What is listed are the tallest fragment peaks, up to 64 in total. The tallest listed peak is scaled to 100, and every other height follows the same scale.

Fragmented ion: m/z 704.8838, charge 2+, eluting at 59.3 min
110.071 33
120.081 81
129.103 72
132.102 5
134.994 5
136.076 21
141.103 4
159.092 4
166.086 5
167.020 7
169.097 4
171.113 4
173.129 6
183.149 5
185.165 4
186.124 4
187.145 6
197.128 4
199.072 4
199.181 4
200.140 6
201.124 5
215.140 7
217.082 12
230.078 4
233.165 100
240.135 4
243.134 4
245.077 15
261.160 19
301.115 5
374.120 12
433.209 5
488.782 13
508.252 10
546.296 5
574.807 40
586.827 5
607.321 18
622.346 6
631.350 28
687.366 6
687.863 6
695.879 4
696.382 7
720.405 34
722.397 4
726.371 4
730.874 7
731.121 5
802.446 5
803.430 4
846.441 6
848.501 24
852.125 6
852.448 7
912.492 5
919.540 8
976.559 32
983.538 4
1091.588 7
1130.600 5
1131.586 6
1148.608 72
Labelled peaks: y1 at 166.086, y4 at 508.252, y5 at 607.321, y6 at 720.405, y7 at 848.501, y8 at 919.540, y9 at 976.559, y9^2 at 488.782, y10 at 1091.588, y10^2 at 546.296, y11 at 1148.608, y11^2 at 574.807, y12^2 at 631.350, b2 at 261.160, b4 at 433.209, b8 at 802.446, b11^2 at 586.827, b12^2 at 622.346, y11-18 at 1130.600, y11-17 at 1131.586, a2 at 233.165, parent-18^2 at 695.879, internal-IG at 171.113, internal-AK at 200.140, internal-GDG at 230.078, internal-GDGA at 301.115, imm. F at 120.081
Assignment: FIGDGAKLVRDAF
Reliability: firm
PTMs: none; Error: +1.4 ppm; Cleavages seen: 11 of 12; From protein: 26S proteasome regulatory subunit 6A (PSMC3, P17980); Position in protein: 260-272; Taxon: Homo sapiens; Stretches of unproven order: R10-D11

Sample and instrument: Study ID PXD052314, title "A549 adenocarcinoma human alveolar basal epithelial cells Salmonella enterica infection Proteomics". The study covers Escherichia coli and Homo sapiens. Sample conditions: strain: A549; material: cells. A protease was not used on the sample before the peptides were measured. Instrument: Orbitrap Exploris 480 (fragmentation by HCD).